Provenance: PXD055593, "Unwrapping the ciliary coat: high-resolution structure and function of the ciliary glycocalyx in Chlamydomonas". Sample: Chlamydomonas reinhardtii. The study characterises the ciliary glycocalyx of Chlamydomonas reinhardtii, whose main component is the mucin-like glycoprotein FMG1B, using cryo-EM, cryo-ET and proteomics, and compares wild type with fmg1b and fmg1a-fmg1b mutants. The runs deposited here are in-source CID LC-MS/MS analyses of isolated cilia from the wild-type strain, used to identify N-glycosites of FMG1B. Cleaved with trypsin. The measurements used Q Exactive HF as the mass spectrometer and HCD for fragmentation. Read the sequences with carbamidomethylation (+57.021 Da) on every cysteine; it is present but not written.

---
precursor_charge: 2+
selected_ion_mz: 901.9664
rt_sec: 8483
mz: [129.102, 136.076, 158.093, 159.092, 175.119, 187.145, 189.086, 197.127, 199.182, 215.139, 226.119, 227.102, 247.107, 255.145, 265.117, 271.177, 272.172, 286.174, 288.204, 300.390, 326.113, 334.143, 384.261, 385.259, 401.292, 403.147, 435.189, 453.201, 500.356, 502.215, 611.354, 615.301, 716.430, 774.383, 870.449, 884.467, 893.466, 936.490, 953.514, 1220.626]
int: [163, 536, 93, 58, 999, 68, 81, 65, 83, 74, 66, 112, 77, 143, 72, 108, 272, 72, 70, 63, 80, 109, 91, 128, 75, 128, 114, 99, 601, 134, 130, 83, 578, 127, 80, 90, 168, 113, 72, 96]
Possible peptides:
1. STYTIFHGERPELPR - almost certain
Modified residues: none
Share of listed intensity explained: 57%
Bonds covered: 7 of 14
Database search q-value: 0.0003
Protein match: Uncharacterized protein (CHLRE_11g467582v5, A0A2K3D7C7)
Protein's organism: Chlamydomonas reinhardtii
Termini: one end was not made by the enzyme
Order taken from the database: S1-T2, Y3-T4, I5-H7, G8-R10, P11-E12
Fragment annotation:
136.076	imm(Y)
158.093	y1-17
175.119	y1
187.145	int TI-28
189.086	b2
197.127	int TI-18
215.139	int TI
227.102	int PE
247.107	int TY-18
255.145	y2-17
265.117	int TY
272.172	y2
334.143	b3-18
385.259	y3
435.189	b4-18
453.201	b4
611.354	y5
893.466	precursor-17^2
936.490	y8-17
953.514	y8
1220.626	y10-17